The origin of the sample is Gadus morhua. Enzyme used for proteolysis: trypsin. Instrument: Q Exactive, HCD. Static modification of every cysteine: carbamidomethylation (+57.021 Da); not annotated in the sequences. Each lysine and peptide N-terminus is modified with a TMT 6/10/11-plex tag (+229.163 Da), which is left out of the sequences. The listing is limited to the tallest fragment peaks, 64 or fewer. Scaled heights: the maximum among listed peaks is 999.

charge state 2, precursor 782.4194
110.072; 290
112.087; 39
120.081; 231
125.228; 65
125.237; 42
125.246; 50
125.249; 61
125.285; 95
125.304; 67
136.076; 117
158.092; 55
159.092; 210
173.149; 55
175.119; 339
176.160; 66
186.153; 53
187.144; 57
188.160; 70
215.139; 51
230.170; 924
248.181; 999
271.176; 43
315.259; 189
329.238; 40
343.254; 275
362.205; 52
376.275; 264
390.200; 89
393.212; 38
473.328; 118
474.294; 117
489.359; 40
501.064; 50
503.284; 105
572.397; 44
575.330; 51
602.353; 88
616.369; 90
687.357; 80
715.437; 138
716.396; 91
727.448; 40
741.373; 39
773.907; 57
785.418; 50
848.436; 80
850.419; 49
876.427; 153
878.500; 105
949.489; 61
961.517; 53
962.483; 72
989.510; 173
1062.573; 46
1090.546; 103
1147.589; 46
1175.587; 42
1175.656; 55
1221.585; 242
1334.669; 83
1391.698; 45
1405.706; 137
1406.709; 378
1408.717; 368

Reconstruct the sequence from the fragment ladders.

Precursor (2+) at m/z 782.4194: neutral mass 1562.824 Da.

Stepping through the y ions from the C-terminus, beginning from water plus a proton (19.018):
y1 175.119: +156.101 = R
y? 575.330: +400.211 = an unassigned stretch
y? 962.483: +387.153 = an unassigned stretch
y? 1090.546: +128.063 = Q
y? 1221.585: +131.039 = M
From the last y ion to the whole peptide (MH+): 342.25 = L/I with the terminal +229.16

b fragments, read from the N-terminus, starting with one proton (1.007):
b1 343.254: +342.247 = L/I with the terminal +229.16
b2 474.294: +131.040 = M
b3 602.353: +128.059 = Q
b4 716.396: +114.043 = N
b5 876.427: +160.031 = C(+57.02)
b6 989.510: +113.083 = L/I
b7 1175.587: +186.077 = W
The last b ion falls 370.23 short of MH+ minus water, which corresponds to an unassigned stretch

Between the cleavages of b 1175.587 and y 175.119, by the precursor mass: 214.13 = a gap that may be L/I + T (this step gives no order)

Putting the steps together: LMQNCLW(214.13 Da)R. This is not a full sequence. I and L are not distinguished.

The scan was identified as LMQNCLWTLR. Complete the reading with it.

TL weighs 214.132, for the gap of 214.13.
Total: 1562.826 Da calculated, 1562.824 Da from the precursor.

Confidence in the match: 99%
Annotated peaks:
imm(R-NH3) 112.09
y1-NH3 158.09
imm(W) 159.09
y1 175.12
cleaved tag 230.17
y2-NH3 271.18
a1 315.26
b1 343.25
b2 474.29
y4 575.33
b3 602.35
b4 716.40
prec-NH3^2+ 773.91
a5 848.44
b5 876.43
a6 961.52
y7 962.48
b6 989.51
y8 1090.55
a7 1147.59
b7 1175.59
y9 1221.59
Probably mixed in: CLIVYPWTQR/2 at m/z 782.93, with b2 503.28, b3 616.37, y5 687.36, b4 715.44, y6 850.42, b5 878.50, y7 949.49, y8 1062.57, y9 1175.66